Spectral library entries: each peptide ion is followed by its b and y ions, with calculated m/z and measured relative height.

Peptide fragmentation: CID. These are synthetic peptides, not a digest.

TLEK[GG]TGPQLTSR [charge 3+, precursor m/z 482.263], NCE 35
215.139|14 (b2)
262.151|1 (y2)
344.182|3 (b3)
351.201|8 (y6^2)
363.199|7 (y3)
372.698|2 (b6^2)
379.711|7 (y7^2)
430.235|9 (y8^2)
476.283|8 (y4)
541.796|2 (b9^2)
551.304|16 (y9^2)
586.320|3 (b4)
604.341|2 (y5)
615.826|100 (y10^2)
672.367|3 (y11^2)
687.367|2 (b5)
701.394|1 (y6)
744.389|2 (b6)
758.416|1 (y7)
859.463|2 (y8)

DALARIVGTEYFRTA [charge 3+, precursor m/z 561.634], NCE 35
187.071|15 (b2)
191.103|5 (y2)
300.155|20 (b3)
320.692|5 (b6^2)
329.171|22 (y5^2)
347.204|17 (y3)
370.227|22 (b7^2)
371.193|8 (b4)
393.693|3 (y6^2)
398.737|8 (b8^2)
444.217|18 (y7^2)
449.261|18 (b9^2)
472.727|45 (y8^2)
494.272|100 (y4)
513.783|58 (b10^2)
522.261|13 (y9^2)
527.294|17 (b5)
578.803|5 (y10^2)
595.314|27 (b11^2)
640.378|27 (b6)
656.854|13 (y11^2)
657.336|98 (y5)
668.848|8 (b12^2)
692.373|88 (y12^2)
739.446|87 (b7)
746.899|40 (b13^2)
748.915|88 (y13^2)
784.433|3 (y14^2)
786.378|17 (y6)
796.468|20 (b8)
797.423|35 (b14^2)
887.426|3 (y7)
897.515|7 (b9)
944.447|25 (y8)
1026.558|13 (b10)

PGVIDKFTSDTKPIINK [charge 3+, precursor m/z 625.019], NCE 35
244.166|4 (y4^2)
254.150|7 (b3)
261.156|8 (y2)
356.739|6 (y6^2)
367.234|4 (b4)
374.240|3 (y3)
379.216|2 (b7^2)
407.263|12 (y7^2)
429.740|3 (b8^2)
464.777|4 (y8^2)
473.256|2 (b9^2)
482.261|8 (b5)
487.324|6 (y4)
508.293|7 (y9^2)
530.769|4 (b10^2)
558.817|13 (y10^2)
581.293|100 (b11^2)
584.377|51 (y5)
610.356|16 (b6)
632.351|2 (y11^2)
645.340|6 (b12^2)
693.867|7 (b13^2)
696.398|15 (y12^2)
712.472|7 (y6)
750.409|7 (b14^2)
753.912|18 (y13^2)
757.424|9 (b7)
806.951|17 (b15^2)
810.454|19 (y14^2)
813.519|9 (y7)
858.472|6 (b8)
859.988|10 (y15^2)
863.972|16 (b16^2)
888.499|29 (y16^2)
928.546|4 (y8)
945.504|2 (b9)
1015.578|4 (y9)
1060.531|10 (b10)
1116.626|2 (y10)
1161.579|4 (b11)

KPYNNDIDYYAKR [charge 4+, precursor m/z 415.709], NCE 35
175.119|2 (y1)
226.155|7 (b2)
309.156|7 (b5^2)
310.168|8 (y7^3)
348.510|2 (y8^3)
350.692|8 (y5^2)
366.669|52 (b6^2)
386.524|4 (y9^3)
389.218|3 (b3)
408.206|100 (y6^2)
423.211|5 (b7^2)
424.539|1 (y10^3)
464.748|72 (y7^2)
478.893|10 (y11^3)
503.261|5 (b4)
511.244|1 (y12^3)
522.261|17 (y8^2)
537.314|2 (y4)
579.283|4 (y9^2)
617.304|3 (b5)
700.378|2 (y5)
717.836|2 (y11^2)
732.331|9 (b6)

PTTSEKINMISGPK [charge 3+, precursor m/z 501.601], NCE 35
199.108|7 (b2)
244.166|2 (y2)
300.155|1 (b3)
301.187|2 (y3)
373.697|1 (y7^2)
379.208|2 (b7^2)
388.219|7 (y4)
430.239|4 (y8^2)
436.230|2 (b8^2)
494.286|3 (y9^2)
516.230|3 (b5)
558.808|3 (y10^2)
602.324|15 (y11^2)
630.319|16 (b12^2)
632.344|6 (y6)
644.325|17 (b6)
652.848|100 (y12^2)
678.845|2 (b13^2)
703.371|51 (y13^2)
746.387|10 (y7)
859.471|3 (y8)
871.452|1 (b8)